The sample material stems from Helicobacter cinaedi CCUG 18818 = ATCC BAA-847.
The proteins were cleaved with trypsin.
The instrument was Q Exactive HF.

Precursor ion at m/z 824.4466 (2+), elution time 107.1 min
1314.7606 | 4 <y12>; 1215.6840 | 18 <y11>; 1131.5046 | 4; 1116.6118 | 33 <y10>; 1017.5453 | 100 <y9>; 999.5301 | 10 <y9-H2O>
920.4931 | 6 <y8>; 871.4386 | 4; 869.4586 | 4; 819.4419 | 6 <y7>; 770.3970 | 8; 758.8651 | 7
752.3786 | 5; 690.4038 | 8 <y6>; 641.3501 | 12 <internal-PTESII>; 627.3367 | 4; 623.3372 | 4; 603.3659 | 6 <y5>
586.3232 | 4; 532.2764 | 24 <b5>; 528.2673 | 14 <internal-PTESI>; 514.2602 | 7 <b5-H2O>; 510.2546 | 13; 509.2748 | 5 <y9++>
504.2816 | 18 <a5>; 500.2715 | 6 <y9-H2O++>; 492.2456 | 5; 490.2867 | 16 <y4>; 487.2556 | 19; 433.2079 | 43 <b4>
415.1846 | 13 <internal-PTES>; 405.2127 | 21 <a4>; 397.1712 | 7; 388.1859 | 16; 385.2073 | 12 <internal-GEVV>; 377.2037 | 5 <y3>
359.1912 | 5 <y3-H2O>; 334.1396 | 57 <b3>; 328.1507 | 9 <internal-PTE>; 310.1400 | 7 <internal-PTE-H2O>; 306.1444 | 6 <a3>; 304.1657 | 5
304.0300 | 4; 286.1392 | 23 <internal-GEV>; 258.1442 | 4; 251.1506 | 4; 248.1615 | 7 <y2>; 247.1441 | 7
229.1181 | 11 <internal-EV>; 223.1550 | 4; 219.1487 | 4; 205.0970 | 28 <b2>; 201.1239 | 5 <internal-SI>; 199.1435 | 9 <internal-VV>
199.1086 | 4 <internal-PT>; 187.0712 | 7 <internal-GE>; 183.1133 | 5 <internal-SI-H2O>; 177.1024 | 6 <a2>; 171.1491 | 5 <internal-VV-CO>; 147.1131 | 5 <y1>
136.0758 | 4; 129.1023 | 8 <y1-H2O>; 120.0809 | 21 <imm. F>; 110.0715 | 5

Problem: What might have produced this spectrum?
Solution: FGEVVVPTESIIETK
Assignment confidence: 99%